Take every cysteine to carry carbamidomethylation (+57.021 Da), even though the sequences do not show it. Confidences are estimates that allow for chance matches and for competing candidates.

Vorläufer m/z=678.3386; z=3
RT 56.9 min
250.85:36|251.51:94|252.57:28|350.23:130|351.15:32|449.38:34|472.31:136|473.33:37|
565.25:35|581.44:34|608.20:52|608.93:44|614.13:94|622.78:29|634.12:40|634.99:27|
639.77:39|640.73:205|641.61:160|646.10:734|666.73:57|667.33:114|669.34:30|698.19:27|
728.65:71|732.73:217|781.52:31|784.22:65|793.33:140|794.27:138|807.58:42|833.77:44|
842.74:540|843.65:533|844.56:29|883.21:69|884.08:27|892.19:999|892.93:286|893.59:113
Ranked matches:
- LHVVENDFVGRQS[Phospho]PVTR (prob. 0.99)
PTMs: phosphorylation on S13 | Calculated monoisotopic mass: 2031.9891 Da | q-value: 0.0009 | Measured neutral mass: 2031.994 Da | Order not fixed by the main ion series: N6-D7, F8-R11, P14-R17
Fragment annotation:
250.85:36 "?"|251.51:94 "?"|252.57:28 "?"|350.23:130 "b3"|351.15:32 "b3 M+1"|449.38:34 "b4"|472.31:136 "y4"|473.33:37 "y4 M+1"|
565.25:35 "?"|581.44:34 "?"|608.20:52 "?"|608.93:44 "?"|614.13:94 "y10 2+"|622.78:29 "?"|634.12:40 "b11 2+"|634.99:27 "?"|
639.77:39 "?"|640.73:205 "y16 3+"|641.61:160 "?"|646.10:734 "precursor-H3PO4 3+"|666.73:57 "?"|667.33:114 "?"|669.34:30 "y6-H3PO4"|698.19:27 "b12 2+"|
728.65:71 "y12 2+"|732.73:217 "b13-H3PO4 2+"|781.52:31 "?"|784.22:65 "?"|793.33:140 "y13 2+ or y14-H3PO4 2+"|794.27:138 "?"|807.58:42 "b7"|833.77:44 "?"|
842.74:540 "y14 2+"|843.65:533 "?"|844.56:29 "?"|883.21:69 "?"|884.08:27 "?"|892.19:999 "y15 2+"|892.93:286 "?"|893.59:113 "?"

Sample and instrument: The sample derives from Mus musculus. Sample details: material: heart; extract: phosphopeptide enrichment (Fe-IMAC); method: LTQ Orbitrap Velos, CID ion trap MS/MS. Enzyme used for proteolysis: trypsin. Fragmented using CID. The fragment scans are low resolution (about ±0.5 m/z).